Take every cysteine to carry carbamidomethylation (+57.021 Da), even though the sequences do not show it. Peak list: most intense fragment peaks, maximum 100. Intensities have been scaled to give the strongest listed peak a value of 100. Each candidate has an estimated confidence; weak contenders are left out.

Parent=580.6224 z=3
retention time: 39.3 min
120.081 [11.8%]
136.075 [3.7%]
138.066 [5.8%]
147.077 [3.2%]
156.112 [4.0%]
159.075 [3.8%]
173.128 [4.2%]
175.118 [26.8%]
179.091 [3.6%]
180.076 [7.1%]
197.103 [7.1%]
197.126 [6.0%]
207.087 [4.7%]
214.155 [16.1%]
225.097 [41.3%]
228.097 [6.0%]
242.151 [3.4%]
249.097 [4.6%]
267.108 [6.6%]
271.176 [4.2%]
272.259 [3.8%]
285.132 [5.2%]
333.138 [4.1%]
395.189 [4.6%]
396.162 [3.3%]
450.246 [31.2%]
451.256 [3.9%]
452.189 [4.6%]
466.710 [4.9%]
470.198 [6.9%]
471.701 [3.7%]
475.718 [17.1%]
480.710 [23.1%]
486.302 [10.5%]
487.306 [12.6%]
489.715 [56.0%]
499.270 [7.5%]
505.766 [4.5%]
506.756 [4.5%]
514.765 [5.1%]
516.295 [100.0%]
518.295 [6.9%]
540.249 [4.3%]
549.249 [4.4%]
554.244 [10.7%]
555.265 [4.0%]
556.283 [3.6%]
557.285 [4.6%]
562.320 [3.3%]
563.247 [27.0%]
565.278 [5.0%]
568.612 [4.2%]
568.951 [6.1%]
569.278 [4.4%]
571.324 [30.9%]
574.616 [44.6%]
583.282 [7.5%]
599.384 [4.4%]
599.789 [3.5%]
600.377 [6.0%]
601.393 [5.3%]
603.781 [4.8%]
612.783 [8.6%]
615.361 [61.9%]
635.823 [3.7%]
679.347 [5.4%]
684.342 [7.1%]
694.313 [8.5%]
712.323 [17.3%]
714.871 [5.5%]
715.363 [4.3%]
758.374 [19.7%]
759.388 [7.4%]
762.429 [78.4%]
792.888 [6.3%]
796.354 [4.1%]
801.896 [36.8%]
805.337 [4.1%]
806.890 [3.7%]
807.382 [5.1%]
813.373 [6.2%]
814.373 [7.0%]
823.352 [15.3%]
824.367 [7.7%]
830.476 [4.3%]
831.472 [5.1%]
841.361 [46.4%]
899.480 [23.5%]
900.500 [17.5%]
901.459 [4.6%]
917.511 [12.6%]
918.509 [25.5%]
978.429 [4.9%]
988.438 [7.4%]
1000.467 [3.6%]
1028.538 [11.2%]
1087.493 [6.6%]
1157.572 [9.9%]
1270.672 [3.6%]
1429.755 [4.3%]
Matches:
* HSSASLEEHFVPMLR (99%)
Modifications: none
Theoretical neutral mass: 1738.8461 Da
Mass error: -0.4 ppm
Bond coverage: 12 of 14
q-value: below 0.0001
Order taken from the database: P12-L14
Interpreted peaks:
| m/z | ion |
|---|---|
| 175.12 | y1 |
| 516.30 | y4 |
| 615.36 | y5 |
| 762.43 | y6 |
| 899.48 | y7 |
| 450.25 | y7 2+ |
| 1028.54 | y8 |
| 514.77 | y8 2+ |
| 1157.57 | y9 |
| 1270.67 | y10 |
| 635.82 | y10 2+ |
| 679.35 | y11 2+ |
| 714.87 | y12 2+ |
| 758.37 | y13 2+ |
| 801.90 | y14 2+ |
| 225.10 | b2 |
| 470.20 | b5 |
| 583.28 | b6 |
| 712.32 | b7 |
| 841.36 | b8 |
| 978.43 | b9 |
| 489.72 | b9 2+ |
| 563.25 | b10 2+ |
| 612.78 | b11 2+ |
| 271.18 | y2-NH3 |
| 499.27 | y4-NH3 |
| 505.77 | y8-H2O 2+ |
| 792.89 | y14-H2O 2+ |
| 207.09 | b2-H2O |
| 452.19 | b5-H2O |
| 565.28 | b6-H2O |
| 694.31 | b7-H2O |
| 823.35 | b8-H2O |
| 480.71 | b9-H2O 2+ |
| 554.24 | b10-H2O 2+ |
| 603.78 | b11-H2O 2+ |
| 197.10 | a2 |
| 813.37 | a8 |
| 574.62 | precursor-H2O 3+ |
| 159.08 | int(SA) |
| 197.13 | int(VP) |
| 249.10 | int(EH-H2O) |
| 267.11 | int(EH) |
| 285.13 | int(HF) |
| 333.14 | int(SSAS) |
| 120.08 | F immonium |

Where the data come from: The sample under study is from Caenorhabditis elegans. Sample conditions: material: embryos; treatment: heat stress (26 °C); extract: GFP-Trap immunoprecipitation. The digestion used trypsin. How were the spectra acquired? On Orbitrap Exploris 480, using HCD.